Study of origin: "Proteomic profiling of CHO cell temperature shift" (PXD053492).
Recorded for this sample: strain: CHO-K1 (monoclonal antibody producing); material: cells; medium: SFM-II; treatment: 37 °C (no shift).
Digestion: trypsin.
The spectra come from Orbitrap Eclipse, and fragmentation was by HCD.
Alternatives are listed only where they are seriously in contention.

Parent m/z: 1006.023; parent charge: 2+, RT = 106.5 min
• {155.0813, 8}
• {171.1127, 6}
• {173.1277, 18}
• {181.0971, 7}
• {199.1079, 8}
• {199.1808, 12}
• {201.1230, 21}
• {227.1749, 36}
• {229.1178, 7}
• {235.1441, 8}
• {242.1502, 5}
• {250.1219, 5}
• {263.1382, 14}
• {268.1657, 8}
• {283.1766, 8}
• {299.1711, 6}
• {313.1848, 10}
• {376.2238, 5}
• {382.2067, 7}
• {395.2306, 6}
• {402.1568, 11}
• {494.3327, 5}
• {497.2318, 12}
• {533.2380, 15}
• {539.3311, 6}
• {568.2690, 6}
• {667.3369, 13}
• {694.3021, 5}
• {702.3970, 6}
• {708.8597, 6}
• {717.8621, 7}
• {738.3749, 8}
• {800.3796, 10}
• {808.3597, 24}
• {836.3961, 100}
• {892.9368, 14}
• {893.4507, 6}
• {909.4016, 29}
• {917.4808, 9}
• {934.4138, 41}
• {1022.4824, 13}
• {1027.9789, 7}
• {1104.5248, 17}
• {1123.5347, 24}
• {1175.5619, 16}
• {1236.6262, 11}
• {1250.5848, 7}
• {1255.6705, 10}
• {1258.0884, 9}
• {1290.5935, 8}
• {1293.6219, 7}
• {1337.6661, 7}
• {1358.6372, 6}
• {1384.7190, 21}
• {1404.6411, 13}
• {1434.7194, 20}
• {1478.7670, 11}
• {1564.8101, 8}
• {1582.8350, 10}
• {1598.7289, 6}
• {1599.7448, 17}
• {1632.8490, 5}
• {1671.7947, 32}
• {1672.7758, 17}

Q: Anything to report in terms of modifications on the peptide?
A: No, there is none to report.

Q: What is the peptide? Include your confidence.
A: ILIPGINDAVAPVTEEECK
Est. probability: 99%
Other possibilities: nothing close

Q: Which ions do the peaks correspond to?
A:
m/z 250.1219: y2
m/z 934.4138: y8
m/z 1104.5248: y10
m/z 1175.5619: y11
m/z 1290.5935: y12
m/z 1404.6411: y13
m/z 1671.7947: y16
m/z 836.3961: y16++
m/z 892.9368: y17++
m/z 227.1749: b2
m/z 494.3327: b5
m/z 694.3021: y13-NH3++
m/z 199.1808: a2
m/z 242.1502: internal AVA
m/z 268.1657: internal IPG
m/z 382.2067: internal PGIN
m/z 497.2318: internal PGIND
m/z 568.2690: internal PGINDA

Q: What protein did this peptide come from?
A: Cytosolic non-specific dipeptidase (Cndp2, G3I692), residues 257 to 275.

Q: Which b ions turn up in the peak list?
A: b2 and b5.

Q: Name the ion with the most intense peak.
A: What appears at m/z 836.3961 is y16++, namely the last 16 residues (PGINDAVAPVTEEECK), charge 2+.